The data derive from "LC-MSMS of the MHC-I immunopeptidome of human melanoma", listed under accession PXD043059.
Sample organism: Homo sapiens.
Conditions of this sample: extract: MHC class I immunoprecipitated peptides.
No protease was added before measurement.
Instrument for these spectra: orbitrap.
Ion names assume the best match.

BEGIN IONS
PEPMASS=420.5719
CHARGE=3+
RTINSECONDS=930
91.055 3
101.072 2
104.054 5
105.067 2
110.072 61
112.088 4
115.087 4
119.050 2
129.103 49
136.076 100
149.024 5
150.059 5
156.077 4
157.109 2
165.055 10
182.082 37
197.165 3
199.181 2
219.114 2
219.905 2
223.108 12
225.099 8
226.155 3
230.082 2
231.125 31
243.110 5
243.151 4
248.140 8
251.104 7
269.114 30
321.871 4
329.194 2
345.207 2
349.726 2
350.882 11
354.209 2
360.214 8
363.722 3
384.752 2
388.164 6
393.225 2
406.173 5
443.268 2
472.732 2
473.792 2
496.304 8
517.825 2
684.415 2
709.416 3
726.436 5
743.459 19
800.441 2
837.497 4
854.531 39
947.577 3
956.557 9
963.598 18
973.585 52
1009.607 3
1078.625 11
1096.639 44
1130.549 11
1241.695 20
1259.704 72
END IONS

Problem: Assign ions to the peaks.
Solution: y1 +Y (182.082) | y2 +S (269.114) | y3 +H (406.173) | b3 +RTA (329.194) | b4^2 +R (243.151) | b6 +QL (726.436) | b6^2 (363.722) | b7 +K (854.531) | b8^2 +H (496.304) | b9 +S (1078.625) | y2-H2O (251.104) | y3-H2O (388.164) | b6-NH3 (709.416) | b8-H2O (973.585) | precursor (1259.704) | internal HS (225.099) | imm Q (101.072) | imm H (110.072) | imm R-NH3 (112.088) | imm Y (136.076)

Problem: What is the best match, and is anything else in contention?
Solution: RTARQLKHSY (confidence 0.99)

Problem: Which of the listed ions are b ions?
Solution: b3, b4, b6, b7, b8 and b9.

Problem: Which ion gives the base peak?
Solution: The peak at m/z 136.076 is imm Y: the immonium ion of tyrosine.

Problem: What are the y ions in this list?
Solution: y1, y2 and y3.